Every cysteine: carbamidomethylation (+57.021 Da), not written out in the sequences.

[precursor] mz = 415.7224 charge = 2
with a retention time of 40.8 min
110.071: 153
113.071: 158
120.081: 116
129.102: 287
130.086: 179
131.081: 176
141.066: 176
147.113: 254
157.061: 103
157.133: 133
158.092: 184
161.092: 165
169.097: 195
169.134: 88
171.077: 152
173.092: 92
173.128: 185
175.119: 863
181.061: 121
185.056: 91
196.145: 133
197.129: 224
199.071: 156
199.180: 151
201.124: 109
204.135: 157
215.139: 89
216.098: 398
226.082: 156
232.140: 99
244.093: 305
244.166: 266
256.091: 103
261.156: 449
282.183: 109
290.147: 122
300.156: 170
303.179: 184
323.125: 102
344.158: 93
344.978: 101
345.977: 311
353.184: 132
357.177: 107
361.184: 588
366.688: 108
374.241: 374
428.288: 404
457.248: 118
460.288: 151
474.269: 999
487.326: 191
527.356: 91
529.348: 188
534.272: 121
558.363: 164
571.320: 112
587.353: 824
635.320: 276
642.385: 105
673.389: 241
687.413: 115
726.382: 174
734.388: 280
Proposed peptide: NELLADR (0.99)
Monoisotopic mass: 829.4294 Da; Mass error: +1.0 ppm; Share of listed intensity explained: 35%; Cleavages seen: 5 of 6; Measured neutral mass: 829.430 Da; Stretches of unproven order: N1-E2
Marked peaks:
158.092,y1-17
175.119,y1
216.098,a2
226.082,b2-18
244.093,b2
290.147,y2
300.156,internal LAD
344.158,y3-17
357.177,b3
361.184,y3
474.269,y4
587.353,y5

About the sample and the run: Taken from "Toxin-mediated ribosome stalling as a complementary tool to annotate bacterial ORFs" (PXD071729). Sample species: Mycobacterium tuberculosis H37Rv. The study uses induction of the ribosome-stalling toxin VapC4 in Mycobacterium tuberculosis to find newly synthesized proteins and help annotate open reading frames. A vapC4 expression plasmid was induced (or not) with anhydrotetracycline in a parental strain and a vapBC4 deletion strain, and nascent proteins were labelled and enriched. Protein cleavage by trypsin. The spectra were recorded on Orbitrap Eclipse.